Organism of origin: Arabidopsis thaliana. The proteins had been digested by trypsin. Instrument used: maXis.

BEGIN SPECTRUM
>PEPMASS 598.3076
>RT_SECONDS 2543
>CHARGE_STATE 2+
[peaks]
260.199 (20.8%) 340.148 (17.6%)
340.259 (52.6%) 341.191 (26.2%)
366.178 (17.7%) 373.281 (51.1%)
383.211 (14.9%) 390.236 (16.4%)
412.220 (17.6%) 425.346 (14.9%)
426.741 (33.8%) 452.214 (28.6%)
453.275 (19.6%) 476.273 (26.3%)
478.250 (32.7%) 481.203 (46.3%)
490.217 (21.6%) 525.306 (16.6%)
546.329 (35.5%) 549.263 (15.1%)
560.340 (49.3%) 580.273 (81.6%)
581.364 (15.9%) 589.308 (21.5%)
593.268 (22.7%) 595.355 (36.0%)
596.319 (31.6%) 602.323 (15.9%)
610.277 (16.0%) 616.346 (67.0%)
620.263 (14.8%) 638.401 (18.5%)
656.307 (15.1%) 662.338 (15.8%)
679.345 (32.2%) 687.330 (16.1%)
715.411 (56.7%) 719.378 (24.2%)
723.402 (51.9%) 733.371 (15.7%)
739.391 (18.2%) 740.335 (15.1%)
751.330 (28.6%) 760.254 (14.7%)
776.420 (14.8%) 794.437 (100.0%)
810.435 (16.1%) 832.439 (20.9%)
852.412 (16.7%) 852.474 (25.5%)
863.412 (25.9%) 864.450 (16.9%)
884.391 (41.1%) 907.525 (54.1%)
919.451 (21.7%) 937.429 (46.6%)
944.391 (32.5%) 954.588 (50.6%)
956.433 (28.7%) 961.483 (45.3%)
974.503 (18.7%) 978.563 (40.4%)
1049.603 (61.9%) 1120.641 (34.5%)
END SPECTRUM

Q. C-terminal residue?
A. Lysine (K)

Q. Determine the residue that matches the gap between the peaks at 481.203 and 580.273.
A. Taking the difference yields 99.070, in agreement with valine (V), residue mass 99.068.

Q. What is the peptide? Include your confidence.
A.
1. DEVHVPWVSK 99%

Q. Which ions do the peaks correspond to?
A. b5 = 580.273 | y5 = 616.346 | y6 = 715.411 | b4 = 481.203 | y7++ = 426.741 | y8++ = 476.273 | b7 = 863.412 | y7 = 852.474 | p-H2O++ = 589.308

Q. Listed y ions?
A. y5, y6, y7 and y8.